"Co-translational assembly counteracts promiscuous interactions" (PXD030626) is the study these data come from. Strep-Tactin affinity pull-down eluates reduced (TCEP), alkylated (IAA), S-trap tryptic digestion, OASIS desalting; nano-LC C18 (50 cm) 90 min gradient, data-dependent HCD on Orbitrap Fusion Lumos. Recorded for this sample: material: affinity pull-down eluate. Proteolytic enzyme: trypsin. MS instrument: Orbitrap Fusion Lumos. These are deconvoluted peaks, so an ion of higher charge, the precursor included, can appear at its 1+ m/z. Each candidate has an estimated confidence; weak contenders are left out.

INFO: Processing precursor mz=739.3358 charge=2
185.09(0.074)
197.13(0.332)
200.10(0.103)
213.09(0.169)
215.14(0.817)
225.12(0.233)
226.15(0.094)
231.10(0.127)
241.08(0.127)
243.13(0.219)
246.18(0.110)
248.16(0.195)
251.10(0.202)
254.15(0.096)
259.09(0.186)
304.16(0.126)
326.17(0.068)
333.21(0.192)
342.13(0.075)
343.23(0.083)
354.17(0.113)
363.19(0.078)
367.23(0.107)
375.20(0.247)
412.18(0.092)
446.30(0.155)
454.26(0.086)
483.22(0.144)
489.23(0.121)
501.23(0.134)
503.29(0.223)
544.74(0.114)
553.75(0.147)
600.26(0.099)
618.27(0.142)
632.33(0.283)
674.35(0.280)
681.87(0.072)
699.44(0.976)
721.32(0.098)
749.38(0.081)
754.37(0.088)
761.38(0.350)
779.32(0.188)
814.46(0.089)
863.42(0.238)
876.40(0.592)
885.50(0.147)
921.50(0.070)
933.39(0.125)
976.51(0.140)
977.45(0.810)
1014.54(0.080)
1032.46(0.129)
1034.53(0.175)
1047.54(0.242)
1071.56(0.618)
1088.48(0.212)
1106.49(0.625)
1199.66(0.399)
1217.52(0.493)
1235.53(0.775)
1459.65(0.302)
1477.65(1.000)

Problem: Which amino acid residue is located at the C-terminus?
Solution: Arginine, symbol R.

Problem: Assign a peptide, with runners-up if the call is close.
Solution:
  ELEETDEEKAER - 0.99

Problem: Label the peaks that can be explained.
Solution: {"a2": 215.14, "y8": 977.45, "y10": 1235.53, "y9": 1106.49, "y7": 876.40, "y10-H2O": 1217.52, "y6": 761.38, "y5": 632.33, "y3": 375.20, "b2-H2O": 225.12, "y4": 503.29, "b2": 243.13, "y9-H2O": 1088.48, "internal EE": 259.09, "internal ET-H2O": 213.09, "y9++": 553.75, "y10++": 618.27, "internal ET": 231.10, "internal EE-H2O": 241.08, "y2": 304.16, "y8++": 489.23, "y9-H2O++": 544.74, "b3-H2O": 354.17}

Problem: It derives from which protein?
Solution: ATP-dependent molecular chaperone HSC82 (HSC82, P15108), residues 525 to 536 (shared; other genes: 1).

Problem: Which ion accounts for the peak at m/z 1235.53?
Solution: The ion observed at m/z 1235.53 is y10. It represents the last 10 residues (EETDEEKAER), charge 1+.

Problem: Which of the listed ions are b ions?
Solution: b2.